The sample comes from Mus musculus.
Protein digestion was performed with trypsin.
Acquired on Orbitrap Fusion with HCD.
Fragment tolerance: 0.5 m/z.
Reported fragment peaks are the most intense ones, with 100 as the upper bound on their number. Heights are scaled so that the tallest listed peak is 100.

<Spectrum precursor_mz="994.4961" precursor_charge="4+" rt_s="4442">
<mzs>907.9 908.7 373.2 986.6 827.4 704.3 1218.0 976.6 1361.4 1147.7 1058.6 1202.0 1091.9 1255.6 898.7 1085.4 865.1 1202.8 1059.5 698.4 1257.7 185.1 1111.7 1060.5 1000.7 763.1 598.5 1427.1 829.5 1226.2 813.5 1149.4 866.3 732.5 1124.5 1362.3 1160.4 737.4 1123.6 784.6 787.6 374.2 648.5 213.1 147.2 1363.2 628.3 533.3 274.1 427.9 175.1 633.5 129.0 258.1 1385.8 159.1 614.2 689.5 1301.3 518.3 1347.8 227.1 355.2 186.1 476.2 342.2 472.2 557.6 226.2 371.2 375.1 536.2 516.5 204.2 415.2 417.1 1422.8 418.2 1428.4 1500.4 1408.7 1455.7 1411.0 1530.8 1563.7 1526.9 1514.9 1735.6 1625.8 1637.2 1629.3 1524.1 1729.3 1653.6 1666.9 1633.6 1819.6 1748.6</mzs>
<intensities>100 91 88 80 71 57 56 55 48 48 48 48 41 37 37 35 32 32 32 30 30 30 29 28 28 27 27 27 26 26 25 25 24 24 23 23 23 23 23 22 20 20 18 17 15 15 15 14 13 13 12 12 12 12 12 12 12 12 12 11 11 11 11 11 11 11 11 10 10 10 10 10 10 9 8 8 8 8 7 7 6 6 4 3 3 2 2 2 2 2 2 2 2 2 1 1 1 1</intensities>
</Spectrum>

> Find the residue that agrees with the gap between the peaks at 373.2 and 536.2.
With a residue mass of 163.1, tyrosine (Y) matches the gap of 163.0.

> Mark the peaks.
ion	m/z
y1	147.2
y3	373.2
y4	536.2
y6	704.3
y9	976.6
y10	1123.6
y14	1625.8
y14^2	813.5
y22^2	1226.2
b2	213.1
b10^2	598.5
b12^2	698.4
b13^2	763.1
b20^2	1111.7
b22^3	827.4
b23^3	865.1
b24^2	1361.4
b24^3	907.9
b25^2	1427.1
b26^2	1500.4
b26^3	1000.7
b32^3	1202.0
y1-H2O	129.0
y2-H2O	258.1
y3-H2O	355.2
y4-H2O	518.3
y15-H2O	1735.6
a2	185.1
b16^2 or y24^3	898.7
y3 M+1	374.2

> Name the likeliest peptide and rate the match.
LVQQLRAEKESLESALMGTHQELEMFGSQPAYPEK
P(correct): 0.99
Could also be: none found